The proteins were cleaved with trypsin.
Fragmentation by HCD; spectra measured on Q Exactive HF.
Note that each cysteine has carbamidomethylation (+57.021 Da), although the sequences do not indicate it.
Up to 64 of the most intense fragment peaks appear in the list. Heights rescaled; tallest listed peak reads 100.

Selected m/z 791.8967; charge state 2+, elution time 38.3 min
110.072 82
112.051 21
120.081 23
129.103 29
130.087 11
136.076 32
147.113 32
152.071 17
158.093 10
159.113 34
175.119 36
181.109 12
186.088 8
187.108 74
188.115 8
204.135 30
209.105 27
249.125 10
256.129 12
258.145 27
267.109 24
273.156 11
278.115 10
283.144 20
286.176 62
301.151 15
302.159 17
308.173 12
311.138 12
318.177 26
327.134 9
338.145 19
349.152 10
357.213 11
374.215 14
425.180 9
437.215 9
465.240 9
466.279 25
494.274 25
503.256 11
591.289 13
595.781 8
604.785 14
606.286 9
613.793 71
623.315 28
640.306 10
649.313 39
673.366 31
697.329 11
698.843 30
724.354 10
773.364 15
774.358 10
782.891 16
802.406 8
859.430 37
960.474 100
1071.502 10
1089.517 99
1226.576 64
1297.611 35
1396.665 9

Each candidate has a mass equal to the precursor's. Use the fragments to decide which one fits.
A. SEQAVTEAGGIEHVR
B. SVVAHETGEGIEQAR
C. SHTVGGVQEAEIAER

Answer: B
Counting the matched b and y ions gives 1 for A, 18 for B and 2 for C.

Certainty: almost certain, 99%
Peaks accounted for: 110.072 (imm H), 158.093 (y1-NH3), 159.113 (a2), 175.119 (y1), 181.109 (AH-CO internal), 187.108 (b2), 209.105 (AH internal), 267.109 (HE internal), 286.176 (b3), 308.173 (VAH internal), 338.145 (AHE internal), 357.213 (b4), 374.215 (y3), 425.180 (HETG internal), 437.215 (VAHE internal), 466.279 (a5), 494.274 (b5), 503.256 (y4), 604.785 (y11-H2O 2+), 613.793 (y11 2+), 623.315 (b6), 640.306 (y12-H2O 2+), 649.313 (y12 2+), 673.366 (y6), 698.843 (y13 2+), 782.891 (parent-H2O 2+), 802.406 (y7), 859.430 (y8), 960.474 (y9), 1071.502 (y10-H2O), 1089.517 (y10), 1226.576 (y11), 1297.611 (y12)